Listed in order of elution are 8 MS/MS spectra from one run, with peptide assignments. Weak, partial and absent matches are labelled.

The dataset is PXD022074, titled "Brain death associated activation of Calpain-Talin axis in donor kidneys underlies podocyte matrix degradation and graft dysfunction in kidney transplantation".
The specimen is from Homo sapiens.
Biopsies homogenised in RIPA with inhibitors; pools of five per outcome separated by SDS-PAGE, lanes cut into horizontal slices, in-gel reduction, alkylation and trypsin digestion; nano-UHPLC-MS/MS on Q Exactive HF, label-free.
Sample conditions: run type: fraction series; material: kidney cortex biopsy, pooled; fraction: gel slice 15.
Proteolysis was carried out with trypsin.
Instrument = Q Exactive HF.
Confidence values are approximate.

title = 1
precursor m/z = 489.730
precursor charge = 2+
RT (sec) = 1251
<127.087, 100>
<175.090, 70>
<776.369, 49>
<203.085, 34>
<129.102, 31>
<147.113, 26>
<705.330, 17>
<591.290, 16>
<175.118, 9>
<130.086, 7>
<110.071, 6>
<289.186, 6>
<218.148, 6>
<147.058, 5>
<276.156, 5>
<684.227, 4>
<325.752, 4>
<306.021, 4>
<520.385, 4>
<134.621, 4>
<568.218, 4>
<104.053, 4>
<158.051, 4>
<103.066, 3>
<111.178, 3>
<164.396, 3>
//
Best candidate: AMANC[Propionamide]QAAK
Confidence: 75%
What each peak is:
mz,ion
104.053,immonium M
129.102,y1-H2O
130.086,y1-NH3
147.113,y1
175.090,a2
203.085,b2
218.148,y2
289.186,y3
591.290,y5
705.330,y6
776.369,y7

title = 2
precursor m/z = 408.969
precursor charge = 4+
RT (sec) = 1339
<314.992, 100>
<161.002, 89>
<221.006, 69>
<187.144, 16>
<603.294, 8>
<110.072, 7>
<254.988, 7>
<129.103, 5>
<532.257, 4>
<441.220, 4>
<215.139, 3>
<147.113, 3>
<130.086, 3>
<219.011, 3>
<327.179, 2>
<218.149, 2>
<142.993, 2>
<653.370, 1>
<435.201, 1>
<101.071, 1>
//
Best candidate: [Delta:H(2)C(2)]-RGSNTTSHLHQAVAK
Confidence: 35%
What each peak is:
mz,ion
101.071,immonium Q
110.072,immonium H
129.103,y1-H2O
130.086,y1-NH3
147.113,y1
218.149,y2
327.179,b3
441.220,b4
653.370,y6

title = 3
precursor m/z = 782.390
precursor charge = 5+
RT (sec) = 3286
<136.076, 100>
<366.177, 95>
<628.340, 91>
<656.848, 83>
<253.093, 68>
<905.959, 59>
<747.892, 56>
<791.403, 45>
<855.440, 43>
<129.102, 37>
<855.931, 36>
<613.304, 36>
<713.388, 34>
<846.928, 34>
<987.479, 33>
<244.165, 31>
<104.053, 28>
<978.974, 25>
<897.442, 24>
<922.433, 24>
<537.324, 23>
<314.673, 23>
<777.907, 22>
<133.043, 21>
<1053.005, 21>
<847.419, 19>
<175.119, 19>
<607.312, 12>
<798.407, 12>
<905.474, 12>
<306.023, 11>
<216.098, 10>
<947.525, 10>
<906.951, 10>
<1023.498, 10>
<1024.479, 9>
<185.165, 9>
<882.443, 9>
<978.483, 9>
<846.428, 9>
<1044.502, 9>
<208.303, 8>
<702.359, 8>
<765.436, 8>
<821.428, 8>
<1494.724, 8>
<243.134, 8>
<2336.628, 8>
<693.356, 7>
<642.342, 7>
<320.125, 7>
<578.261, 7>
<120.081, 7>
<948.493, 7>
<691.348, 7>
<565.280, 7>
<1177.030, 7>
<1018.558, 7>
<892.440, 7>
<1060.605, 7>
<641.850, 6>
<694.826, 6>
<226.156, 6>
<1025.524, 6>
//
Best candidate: DHLPDLKPEPAVIESC[Carbamidomethyl]MYTNTPDEQFILDRHPK isolated at M+2
Confidence: 99%
PTMs: carbamidomethylation on C16
Monoisotopic mass: 3904.8764 Da
Protein match: Peroxisomal sarcosine oxidase (PIPOX, Q9P0Z9)
What each peak is:
mz,ion
104.053,immonium M
120.081,immonium F
129.102,y1-H2O
133.043,immonium C(cam)
136.076,immonium Y
216.098,TN internal
226.156,y2-H2O
243.134,IE internal
244.165,y2
253.093,b2
366.177,b3
537.324,y4
578.261,b5
607.312,b11^2
641.850,y10^2
656.848,b12^2
691.348,b6
713.388,b13^2
747.892,y12^2
765.436,y6
777.907,b14^2
798.407,y13^2
821.428,b15^2
846.428,y14-H2O^2
846.928,y14-NH3^2
855.440,y14^2
892.440,b16-H2O^2
897.442,y15-NH3^2
905.959,y15^2
978.483,y16-H2O^2
978.974,y16-NH3^2
987.479,y16^2
1044.502,y17-NH3^2
1053.005,y17^2

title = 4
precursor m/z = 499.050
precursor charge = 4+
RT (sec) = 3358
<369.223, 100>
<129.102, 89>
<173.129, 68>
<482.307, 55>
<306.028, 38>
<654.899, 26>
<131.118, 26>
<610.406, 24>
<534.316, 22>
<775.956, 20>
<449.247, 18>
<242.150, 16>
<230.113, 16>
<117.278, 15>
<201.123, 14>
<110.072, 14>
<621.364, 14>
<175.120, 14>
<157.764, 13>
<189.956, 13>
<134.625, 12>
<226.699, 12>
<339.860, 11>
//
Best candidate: LQTVLEKINETLKLPPR isolated at M+1
Confidence: 95%
PTMs: none
Monoisotopic mass: 1991.1779 Da
Protein match: Alpha-parvin (PARVA, Q9NVD7)
What each peak is:
mz,ion
173.129,TV-CO internal
175.120,y1
201.123,TV internal
230.113,QT internal
242.150,b2
369.223,y3
482.307,y4
534.316,y9^2
610.406,y5
654.899,y11^2
775.956,y13^2

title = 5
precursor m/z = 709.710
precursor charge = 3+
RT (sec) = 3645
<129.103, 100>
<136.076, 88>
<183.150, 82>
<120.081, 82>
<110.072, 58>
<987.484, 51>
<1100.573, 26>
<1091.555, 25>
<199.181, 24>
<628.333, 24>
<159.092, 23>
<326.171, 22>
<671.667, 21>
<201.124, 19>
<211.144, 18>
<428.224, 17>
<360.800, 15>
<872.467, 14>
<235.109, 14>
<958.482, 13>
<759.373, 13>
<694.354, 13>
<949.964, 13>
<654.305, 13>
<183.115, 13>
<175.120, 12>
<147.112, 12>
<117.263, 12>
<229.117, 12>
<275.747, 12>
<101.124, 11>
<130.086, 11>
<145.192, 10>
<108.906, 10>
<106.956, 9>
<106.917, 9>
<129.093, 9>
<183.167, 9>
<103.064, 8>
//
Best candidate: IPLDVNDMKIDLMSISGHK isolated at M+1
Confidence: 90%
PTMs: none
Monoisotopic mass: 2125.0911 Da
Protein match: Cysteine desulfurase (NFS1, Q9Y697)
What each peak is:
mz,ion
110.072,immonium H
129.103,y1-H2O
130.086,y1-NH3
147.112,y1
183.150,a2
211.144,b2
326.171,PLD internal
428.224,y4
628.333,y6
654.305,PLDVND internal
759.373,y7
872.467,y8
949.964,y17-NH3^2
958.482,y17^2
987.484,y9
1100.573,y10

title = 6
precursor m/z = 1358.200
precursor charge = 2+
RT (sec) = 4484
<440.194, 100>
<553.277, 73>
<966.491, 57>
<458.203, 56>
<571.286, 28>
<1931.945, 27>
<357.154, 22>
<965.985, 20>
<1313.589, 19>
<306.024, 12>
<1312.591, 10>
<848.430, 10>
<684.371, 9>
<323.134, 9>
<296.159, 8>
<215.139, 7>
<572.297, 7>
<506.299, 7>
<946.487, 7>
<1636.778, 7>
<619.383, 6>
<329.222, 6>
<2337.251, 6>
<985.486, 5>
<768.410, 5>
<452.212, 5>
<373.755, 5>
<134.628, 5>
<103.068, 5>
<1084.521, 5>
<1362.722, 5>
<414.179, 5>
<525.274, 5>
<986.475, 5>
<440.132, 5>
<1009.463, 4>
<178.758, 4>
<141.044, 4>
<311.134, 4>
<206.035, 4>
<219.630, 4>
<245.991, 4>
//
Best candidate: [Acetyl]-AGWTIITPPTPIIPDDHPLWMSSK
Confidence: 40%
What each peak is:
mz,ion
215.139,TI internal
296.159,TPP internal
357.154,b3
440.194,b4-H2O
452.212,y4
458.203,b4
553.277,b5-H2O
571.286,b5
684.371,b6
848.430,y7
965.985,y17^2
985.486,y8
1312.591,y11

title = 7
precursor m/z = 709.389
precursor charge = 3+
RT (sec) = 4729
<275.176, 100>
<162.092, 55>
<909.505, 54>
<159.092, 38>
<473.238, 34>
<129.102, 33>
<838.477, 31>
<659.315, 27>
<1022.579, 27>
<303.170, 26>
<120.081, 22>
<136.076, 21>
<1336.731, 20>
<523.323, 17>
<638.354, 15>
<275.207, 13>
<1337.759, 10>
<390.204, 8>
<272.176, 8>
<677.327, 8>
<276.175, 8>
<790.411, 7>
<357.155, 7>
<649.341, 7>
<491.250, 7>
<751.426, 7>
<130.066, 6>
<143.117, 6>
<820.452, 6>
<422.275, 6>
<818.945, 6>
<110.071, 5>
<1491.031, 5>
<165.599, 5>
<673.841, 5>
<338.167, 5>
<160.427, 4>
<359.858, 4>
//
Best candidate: [Delta:H(2)C(2)]-LYSTWIGGSILASLDTFKK
Confidence: 90%
PTMs: an acetaldehyde adduct on the N-terminus
Monoisotopic mass: 2125.1459 Da
What each peak is:
mz,ion
120.081,immonium F
129.102,y1-H2O
136.076,immonium Y
159.092,immonium W
275.176,a2
275.207,y2
303.170,b2
390.204,b3
422.275,y3
473.238,b4-H2O
491.250,b4
523.323,y4
638.354,y5
659.315,b5-H2O
677.327,b5
751.426,y6
790.411,b6
820.452,y7-H2O
838.477,y7
909.505,y8
1022.579,y9
1336.731,y13

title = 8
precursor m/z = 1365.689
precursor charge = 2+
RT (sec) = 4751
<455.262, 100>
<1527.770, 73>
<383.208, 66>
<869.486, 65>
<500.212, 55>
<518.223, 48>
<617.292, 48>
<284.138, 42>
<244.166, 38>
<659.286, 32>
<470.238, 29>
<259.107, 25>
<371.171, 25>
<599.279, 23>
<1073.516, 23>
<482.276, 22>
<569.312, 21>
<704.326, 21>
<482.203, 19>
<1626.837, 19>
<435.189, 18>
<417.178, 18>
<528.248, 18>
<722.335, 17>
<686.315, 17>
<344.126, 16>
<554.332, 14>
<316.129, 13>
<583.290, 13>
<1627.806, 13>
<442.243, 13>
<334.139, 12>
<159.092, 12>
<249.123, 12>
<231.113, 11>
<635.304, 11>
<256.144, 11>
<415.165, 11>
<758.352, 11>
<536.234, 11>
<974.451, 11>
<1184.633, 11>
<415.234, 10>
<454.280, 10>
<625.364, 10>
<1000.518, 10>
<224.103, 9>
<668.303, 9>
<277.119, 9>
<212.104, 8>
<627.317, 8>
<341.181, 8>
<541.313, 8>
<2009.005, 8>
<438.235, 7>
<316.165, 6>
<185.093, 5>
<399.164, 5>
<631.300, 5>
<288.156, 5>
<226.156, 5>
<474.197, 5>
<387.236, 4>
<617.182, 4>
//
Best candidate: [Acetyl]-SFGTTVSPWVVPMDALMPFAVPNPK
Confidence: 90%
PTMs: acetylation on the N-terminus
Monoisotopic mass: 2729.3597 Da
Protein match: Fumarylacetoacetase (FAH, P16930)
What each peak is:
mz,ion
159.092,immonium W
185.093,SP internal
212.104,PN internal
226.156,y2-H2O
244.166,y2
249.123,a2
256.144,PW-CO internal
259.107,b2-H2O
277.119,b2
284.138,PW internal
288.156,TVS internal
316.129,b3-H2O
316.165,PFA internal
334.139,b3
341.181,y3-NH3
344.126,PMD internal
371.171,SPW internal
383.208,PWV internal
415.165,PMDA internal
415.234,PFAV internal
417.178,b4-H2O
435.189,b4
438.235,y4-NH3
455.262,y4
470.238,VSPW internal
482.276,PWVV internal
518.223,b5-H2O
528.248,PMDAL internal
536.234,b5
554.332,y5
617.292,b6-H2O
625.364,y6
635.304,b6
659.286,PMDALM internal
704.326,b7-H2O
722.335,b7
869.486,y8
1000.518,y9
1184.633,y11
1527.770,y14
1626.837,y15